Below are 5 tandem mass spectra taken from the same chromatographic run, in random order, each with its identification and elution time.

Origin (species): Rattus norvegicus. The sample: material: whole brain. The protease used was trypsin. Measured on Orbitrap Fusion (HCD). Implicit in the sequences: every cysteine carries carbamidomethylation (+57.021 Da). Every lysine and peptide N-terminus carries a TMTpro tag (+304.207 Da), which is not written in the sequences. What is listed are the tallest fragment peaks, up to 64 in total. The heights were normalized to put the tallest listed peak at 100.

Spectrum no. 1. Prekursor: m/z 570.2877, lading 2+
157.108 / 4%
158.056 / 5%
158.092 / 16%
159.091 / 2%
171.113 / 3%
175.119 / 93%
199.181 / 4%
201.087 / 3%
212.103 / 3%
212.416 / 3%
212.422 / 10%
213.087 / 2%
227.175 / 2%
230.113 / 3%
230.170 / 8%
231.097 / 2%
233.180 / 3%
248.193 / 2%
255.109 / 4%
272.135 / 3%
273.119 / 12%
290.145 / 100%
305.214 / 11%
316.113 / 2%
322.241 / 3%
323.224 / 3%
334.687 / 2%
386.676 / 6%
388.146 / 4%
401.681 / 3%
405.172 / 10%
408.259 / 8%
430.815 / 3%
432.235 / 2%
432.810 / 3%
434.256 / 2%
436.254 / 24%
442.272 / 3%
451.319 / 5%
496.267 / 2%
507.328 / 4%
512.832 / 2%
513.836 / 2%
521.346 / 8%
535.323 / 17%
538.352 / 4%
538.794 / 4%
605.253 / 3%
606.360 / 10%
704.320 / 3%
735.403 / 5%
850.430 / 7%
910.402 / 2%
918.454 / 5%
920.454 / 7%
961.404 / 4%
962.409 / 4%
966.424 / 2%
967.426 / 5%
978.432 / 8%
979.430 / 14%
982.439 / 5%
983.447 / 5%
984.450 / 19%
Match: MVAEDDR [0.98]
What each peak is:
157.108 / 4% (y1-H2O+)
158.056 / 5% (?)
158.092 / 16% (y1-NH3+)
159.091 / 2% (?)
171.113 / 3% (VA internal)
175.119 / 93% (y1+)
199.181 / 4% (?)
201.087 / 3% (AE internal)
212.103 / 3% (?)
212.416 / 3% (?)
212.422 / 10% (?)
213.087 / 2% (?)
227.175 / 2% (?)
230.113 / 3% (?)
230.170 / 8% (?)
231.097 / 2% (?)
233.180 / 3% (?)
248.193 / 2% (?)
255.109 / 4% (?)
272.135 / 3% (y2-H2O+)
273.119 / 12% (y2-NH3+)
290.145 / 100% (y2+)
305.214 / 11% (cleaved tag)
316.113 / 2% (AED internal)
322.241 / 3% (?)
323.224 / 3% (?)
334.687 / 2% (?)
386.676 / 6% (?)
388.146 / 4% (y3-NH3+)
401.681 / 3% (?)
405.172 / 10% (y3+)
408.259 / 8% (a1+)
430.815 / 3% (?)
432.235 / 2% (?)
432.810 / 3% (?)
434.256 / 2% (?)
436.254 / 24% (b1+)
442.272 / 3% (?)
451.319 / 5% (?)
496.267 / 2% (?)
507.328 / 4% (a2+)
512.832 / 2% (?)
513.836 / 2% (?)
521.346 / 8% (?)
535.323 / 17% (b2+)
538.352 / 4% (?)
538.794 / 4% (?)
605.253 / 3% (y5+)
606.360 / 10% (b3+)
704.320 / 3% (y6+)
735.403 / 5% (b4+)
850.430 / 7% (b5+)
910.402 / 2% (?)
918.454 / 5% (?)
920.454 / 7% (?)
961.404 / 4% (?)
962.409 / 4% (?)
966.424 / 2% (?)
967.426 / 5% (?)
978.432 / 8% (?)
979.430 / 14% (?)
982.439 / 5% (?)
983.447 / 5% (?)
984.450 / 19% (?)
Eluted at 13.0 min

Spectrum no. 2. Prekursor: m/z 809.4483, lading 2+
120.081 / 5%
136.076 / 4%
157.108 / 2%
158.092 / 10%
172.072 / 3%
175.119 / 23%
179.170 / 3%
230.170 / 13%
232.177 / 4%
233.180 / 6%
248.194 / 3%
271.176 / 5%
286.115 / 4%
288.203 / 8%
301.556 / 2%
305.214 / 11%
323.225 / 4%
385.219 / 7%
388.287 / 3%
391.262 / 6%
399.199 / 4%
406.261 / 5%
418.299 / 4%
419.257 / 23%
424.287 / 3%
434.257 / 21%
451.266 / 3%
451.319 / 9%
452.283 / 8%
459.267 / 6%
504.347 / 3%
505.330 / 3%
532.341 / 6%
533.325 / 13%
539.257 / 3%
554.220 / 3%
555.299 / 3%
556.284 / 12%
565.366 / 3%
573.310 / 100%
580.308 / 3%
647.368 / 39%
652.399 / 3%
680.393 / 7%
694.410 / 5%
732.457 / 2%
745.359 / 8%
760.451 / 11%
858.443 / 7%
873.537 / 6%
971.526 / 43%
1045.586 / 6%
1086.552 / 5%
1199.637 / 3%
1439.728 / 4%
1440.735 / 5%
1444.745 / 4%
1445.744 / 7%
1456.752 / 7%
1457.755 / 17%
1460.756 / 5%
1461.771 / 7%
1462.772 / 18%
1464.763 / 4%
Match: NLDILGDNGNLR [0.99]
What each peak is:
120.081 / 5% (?)
136.076 / 4% (?)
157.108 / 2% (y1-H2O+)
158.092 / 10% (y1-NH3+)
172.072 / 3% (NG internal)
175.119 / 23% (y1+)
179.170 / 3% (?)
230.170 / 13% (?)
232.177 / 4% (?)
233.180 / 6% (?)
248.194 / 3% (?)
271.176 / 5% (y2-NH3+)
286.115 / 4% (NGN internal)
288.203 / 8% (y2+)
301.556 / 2% (?)
305.214 / 11% (cleaved tag)
323.225 / 4% (?)
385.219 / 7% (y3-NH3+)
388.287 / 3% (?)
391.262 / 6% (a1+)
399.199 / 4% (NGNL internal)
406.261 / 5% (?)
418.299 / 4% (?)
419.257 / 23% (b1+)
424.287 / 3% (?)
434.257 / 21% (?)
451.266 / 3% (?)
451.319 / 9% (?)
452.283 / 8% (?)
459.267 / 6% (y4+)
504.347 / 3% (a2+)
505.330 / 3% (?)
532.341 / 6% (b2+)
533.325 / 13% (?)
539.257 / 3% (?)
554.220 / 3% (?)
555.299 / 3% (?)
556.284 / 12% (y5-NH3+)
565.366 / 3% (?)
573.310 / 100% (y5+)
580.308 / 3% (?)
647.368 / 39% (b3+)
652.399 / 3% (?)
680.393 / 7% (?)
694.410 / 5% (?)
732.457 / 2% (a4+)
745.359 / 8% (y7+)
760.451 / 11% (b4+)
858.443 / 7% (y8+)
873.537 / 6% (b5+)
971.526 / 43% (y9+)
1045.586 / 6% (b7+)
1086.552 / 5% (y10+)
1199.637 / 3% (y11+)
1439.728 / 4% (?)
1440.735 / 5% (?)
1444.745 / 4% (?)
1445.744 / 7% (?)
1456.752 / 7% (?)
1457.755 / 17% (?)
1460.756 / 5% (?)
1461.771 / 7% (?)
1462.772 / 18% (?)
1464.763 / 4% (?)
Eluted at 57.1 min

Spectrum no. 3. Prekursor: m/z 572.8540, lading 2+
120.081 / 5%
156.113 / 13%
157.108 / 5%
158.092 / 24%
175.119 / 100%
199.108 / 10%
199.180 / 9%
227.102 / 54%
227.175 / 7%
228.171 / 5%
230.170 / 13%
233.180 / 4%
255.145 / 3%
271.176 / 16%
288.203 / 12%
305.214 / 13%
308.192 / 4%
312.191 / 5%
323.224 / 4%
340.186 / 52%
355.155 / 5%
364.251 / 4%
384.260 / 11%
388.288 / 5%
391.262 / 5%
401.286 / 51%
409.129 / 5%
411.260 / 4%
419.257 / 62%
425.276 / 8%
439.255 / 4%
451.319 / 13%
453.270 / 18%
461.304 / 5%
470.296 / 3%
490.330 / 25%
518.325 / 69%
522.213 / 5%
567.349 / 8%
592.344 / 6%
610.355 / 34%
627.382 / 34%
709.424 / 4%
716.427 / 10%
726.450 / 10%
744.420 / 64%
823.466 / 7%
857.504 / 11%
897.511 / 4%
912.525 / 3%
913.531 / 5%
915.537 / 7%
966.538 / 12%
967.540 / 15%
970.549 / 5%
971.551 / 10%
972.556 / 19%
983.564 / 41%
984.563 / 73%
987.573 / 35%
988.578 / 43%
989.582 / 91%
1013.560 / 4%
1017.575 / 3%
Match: NVPEILR [0.95]
What each peak is:
120.081 / 5% (?)
156.113 / 13% (?)
157.108 / 5% (y1-H2O+)
158.092 / 24% (y1-NH3+)
175.119 / 100% (y1+)
199.108 / 10% (PE-CO internal)
199.180 / 9% (IL-CO internal)
227.102 / 54% (PE internal)
227.175 / 7% (IL internal)
228.171 / 5% (?)
230.170 / 13% (?)
233.180 / 4% (?)
255.145 / 3% (?)
271.176 / 16% (y2-NH3+)
288.203 / 12% (y2+)
305.214 / 13% (cleaved tag)
308.192 / 4% (?)
312.191 / 5% (?)
323.224 / 4% (?)
340.186 / 52% (PEI internal)
355.155 / 5% (?)
364.251 / 4% (?)
384.260 / 11% (y3-NH3+)
388.288 / 5% (?)
391.262 / 5% (a1+)
401.286 / 51% (y3+)
409.129 / 5% (?)
411.260 / 4% (?)
419.257 / 62% (b1+)
425.276 / 8% (?)
439.255 / 4% (VPEI internal)
451.319 / 13% (?)
453.270 / 18% (PEIL internal)
461.304 / 5% (?)
470.296 / 3% (?)
490.330 / 25% (a2+)
518.325 / 69% (b2+)
522.213 / 5% (?)
567.349 / 8% (?)
592.344 / 6% (?)
610.355 / 34% (y5-NH3+)
627.382 / 34% (y5+)
709.424 / 4% (y6-NH3+)
716.427 / 10% (a4+)
726.450 / 10% (y6+)
744.420 / 64% (b4+)
823.466 / 7% (?)
857.504 / 11% (b5+)
897.511 / 4% (?)
912.525 / 3% (?)
913.531 / 5% (?)
915.537 / 7% (?)
966.538 / 12% (?)
967.540 / 15% (?)
970.549 / 5% (?)
971.551 / 10% (?)
972.556 / 19% (?)
983.564 / 41% (?)
984.563 / 73% (?)
987.573 / 35% (?)
988.578 / 43% (?)
989.582 / 91% (?)
1013.560 / 4% (?)
1017.575 / 3% (?)
Eluted at 43.7 min

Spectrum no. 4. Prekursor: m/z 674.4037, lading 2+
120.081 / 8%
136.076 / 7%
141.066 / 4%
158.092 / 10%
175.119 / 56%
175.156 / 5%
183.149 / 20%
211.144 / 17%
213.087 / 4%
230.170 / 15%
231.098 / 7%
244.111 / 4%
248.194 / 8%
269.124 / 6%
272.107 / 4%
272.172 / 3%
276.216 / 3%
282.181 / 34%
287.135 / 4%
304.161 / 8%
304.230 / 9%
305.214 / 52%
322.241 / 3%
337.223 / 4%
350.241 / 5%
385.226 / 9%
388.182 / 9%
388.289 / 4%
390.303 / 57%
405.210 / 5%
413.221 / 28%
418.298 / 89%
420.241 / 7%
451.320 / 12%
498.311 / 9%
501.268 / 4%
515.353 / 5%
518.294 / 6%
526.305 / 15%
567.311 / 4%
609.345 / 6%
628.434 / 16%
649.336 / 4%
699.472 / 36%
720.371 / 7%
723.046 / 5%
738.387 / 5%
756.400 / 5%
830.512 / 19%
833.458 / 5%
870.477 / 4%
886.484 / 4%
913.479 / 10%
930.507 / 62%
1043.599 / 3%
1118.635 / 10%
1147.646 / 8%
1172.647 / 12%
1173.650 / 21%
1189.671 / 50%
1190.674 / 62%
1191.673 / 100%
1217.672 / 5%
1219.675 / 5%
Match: LPLAMLTER [0.99]
What each peak is:
120.081 / 8% (?)
136.076 / 7% (?)
141.066 / 4% (?)
158.092 / 10% (y1-NH3+)
175.119 / 56% (y1+)
175.156 / 5% (?)
183.149 / 20% (PL-CO internal)
211.144 / 17% (PL internal)
213.087 / 4% (TE-H2O internal)
230.170 / 15% (?)
231.098 / 7% (TE internal)
244.111 / 4% (?)
248.194 / 8% (?)
269.124 / 6% (?)
272.107 / 4% (?)
272.172 / 3% (?)
276.216 / 3% (?)
282.181 / 34% (PLA internal)
287.135 / 4% (y2-NH3+)
304.161 / 8% (y2+)
304.230 / 9% (?)
305.214 / 52% (cleaved tag)
322.241 / 3% (?)
337.223 / 4% (?)
350.241 / 5% (?)
385.226 / 9% (?)
388.182 / 9% (y3-NH3+)
388.289 / 4% (?)
390.303 / 57% (a1+)
405.210 / 5% (y3+)
413.221 / 28% (PLAM internal)
418.298 / 89% (b1+)
420.241 / 7% (?)
451.320 / 12% (?)
498.311 / 9% (?)
501.268 / 4% (y4-NH3+)
515.353 / 5% (b2+)
518.294 / 6% (y4+)
526.305 / 15% (PLAML internal)
567.311 / 4% (?)
609.345 / 6% (?)
628.434 / 16% (b3+)
649.336 / 4% (y5+)
699.472 / 36% (b4+)
720.371 / 7% (y6+)
723.046 / 5% (?)
738.387 / 5% (?)
756.400 / 5% (?)
830.512 / 19% (b5+)
833.458 / 5% (y7+)
870.477 / 4% (?)
886.484 / 4% (?)
913.479 / 10% (y8-NH3+)
930.507 / 62% (y8+)
1043.599 / 3% (?)
1118.635 / 10% (?)
1147.646 / 8% (?)
1172.647 / 12% (?)
1173.650 / 21% (?)
1189.671 / 50% (?)
1190.674 / 62% (?)
1191.673 / 100% (?)
1217.672 / 5% (?)
1219.675 / 5% (?)
Eluted at 76.2 min

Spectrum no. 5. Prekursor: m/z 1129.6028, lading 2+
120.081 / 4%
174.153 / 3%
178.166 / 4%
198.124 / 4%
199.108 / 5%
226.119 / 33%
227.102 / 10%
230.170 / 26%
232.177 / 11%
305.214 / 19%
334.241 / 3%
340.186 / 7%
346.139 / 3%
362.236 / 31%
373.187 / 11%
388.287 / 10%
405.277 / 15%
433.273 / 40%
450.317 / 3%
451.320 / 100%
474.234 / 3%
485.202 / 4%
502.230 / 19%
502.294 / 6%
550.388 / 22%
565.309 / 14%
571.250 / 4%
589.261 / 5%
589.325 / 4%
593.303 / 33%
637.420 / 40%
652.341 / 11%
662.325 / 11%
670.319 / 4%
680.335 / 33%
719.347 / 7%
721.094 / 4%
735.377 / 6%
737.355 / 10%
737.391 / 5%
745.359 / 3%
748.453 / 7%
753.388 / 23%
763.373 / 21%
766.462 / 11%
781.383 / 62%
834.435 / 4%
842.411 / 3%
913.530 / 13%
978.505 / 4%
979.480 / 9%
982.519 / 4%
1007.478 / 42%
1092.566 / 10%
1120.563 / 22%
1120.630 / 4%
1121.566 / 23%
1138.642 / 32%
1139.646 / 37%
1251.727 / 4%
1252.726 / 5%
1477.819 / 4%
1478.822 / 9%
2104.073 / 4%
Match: GACSTPELPQFESVK [0.99]
What each peak is:
120.081 / 4% (Imm-F)
174.153 / 3% (?)
178.166 / 4% (?)
198.124 / 4% (PQ-CO internal)
199.108 / 5% (TP internal)
226.119 / 33% (PQ internal)
227.102 / 10% (PE internal)
230.170 / 26% (?)
232.177 / 11% (?)
305.214 / 19% (cleaved tag)
334.241 / 3% (a1+)
340.186 / 7% (PEL internal)
346.139 / 3% (?)
362.236 / 31% (b1+)
373.187 / 11% (PQF internal)
388.287 / 10% (?)
405.277 / 15% (a2+)
433.273 / 40% (b2+)
450.317 / 3% (?)
451.320 / 100% (y1+)
474.234 / 3% (?)
485.202 / 4% (?)
502.230 / 19% (PQFE internal)
502.294 / 6% (?)
550.388 / 22% (y2+)
565.309 / 14% (a3+)
571.250 / 4% (?)
589.261 / 5% (PQFES internal)
589.325 / 4% (?)
593.303 / 33% (b3+)
637.420 / 40% (y3+)
652.341 / 11% (a4+)
662.325 / 11% (b4-H2O+)
670.319 / 4% (?)
680.335 / 33% (b4+)
719.347 / 7% (?)
721.094 / 4% (?)
735.377 / 6% (?)
737.355 / 10% (?)
737.391 / 5% (?)
745.359 / 3% (?)
748.453 / 7% (y4-H2O+)
753.388 / 23% (a5+)
763.373 / 21% (b5-H2O+)
766.462 / 11% (y4+)
781.383 / 62% (b5+)
834.435 / 4% (?)
842.411 / 3% (?)
913.530 / 13% (y5+)
978.505 / 4% (?)
979.480 / 9% (a7+)
982.519 / 4% (?)
1007.478 / 42% (b7+)
1092.566 / 10% (a8+)
1120.563 / 22% (b8+)
1120.630 / 4% (y7-H2O+)
1121.566 / 23% (b8+ isotope)
1138.642 / 32% (y7+)
1139.646 / 37% (y7+ isotope)
1251.727 / 4% (y8+)
1252.726 / 5% (y8+ isotope)
1477.819 / 4% (y10+)
1478.822 / 9% (?)
2104.073 / 4% (?)
Eluted at 60.2 min